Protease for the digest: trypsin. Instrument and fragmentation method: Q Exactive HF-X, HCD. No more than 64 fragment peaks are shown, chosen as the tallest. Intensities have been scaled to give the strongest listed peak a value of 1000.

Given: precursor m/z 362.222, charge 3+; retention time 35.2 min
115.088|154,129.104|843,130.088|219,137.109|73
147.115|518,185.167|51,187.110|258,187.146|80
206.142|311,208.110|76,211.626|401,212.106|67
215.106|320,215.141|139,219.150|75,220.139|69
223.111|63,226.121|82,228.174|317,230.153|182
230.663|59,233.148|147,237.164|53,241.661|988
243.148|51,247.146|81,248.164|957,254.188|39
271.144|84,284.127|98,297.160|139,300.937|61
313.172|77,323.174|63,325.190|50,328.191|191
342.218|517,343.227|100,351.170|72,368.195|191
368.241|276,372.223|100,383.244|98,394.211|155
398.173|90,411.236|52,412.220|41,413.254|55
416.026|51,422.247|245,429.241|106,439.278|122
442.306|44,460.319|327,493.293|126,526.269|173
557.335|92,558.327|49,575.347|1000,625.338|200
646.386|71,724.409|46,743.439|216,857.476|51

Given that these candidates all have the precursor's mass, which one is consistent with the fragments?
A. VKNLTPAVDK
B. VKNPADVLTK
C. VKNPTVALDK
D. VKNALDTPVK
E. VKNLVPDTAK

B
b and y ions matched in the spectrum: 8 for A, 17 for B, 10 for C, 9 for D and 8 for E.

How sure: 99%
Assigned peaks:
129.10 → y1-H2O
130.09 → y1-NH3
147.12 → y1
187.11 → int DV-CO
187.15 → int LT-CO
211.63 → b4-NH3^2
212.11 → int NP
215.11 → int DV
215.14 → int LT
220.14 → b4^2
228.17 → b2
230.15 → y2-H2O
230.66 → y4^2
243.15 → int KN
247.15 → b5-NH3^2
248.16 → y2
284.13 → int PAD
313.17 → b6^2
325.19 → b3-NH3
328.19 → int DVL
342.22 → b3
372.22 → y7^2
398.17 → int NPAD
422.25 → b4-NH3
429.24 → y8^2
442.31 → y4-H2O
460.32 → y4
493.29 → y9^2
557.34 → y5-H2O
575.35 → y5
625.34 → b6
646.39 → y6
724.41 → b7
743.44 → y7
857.48 → y8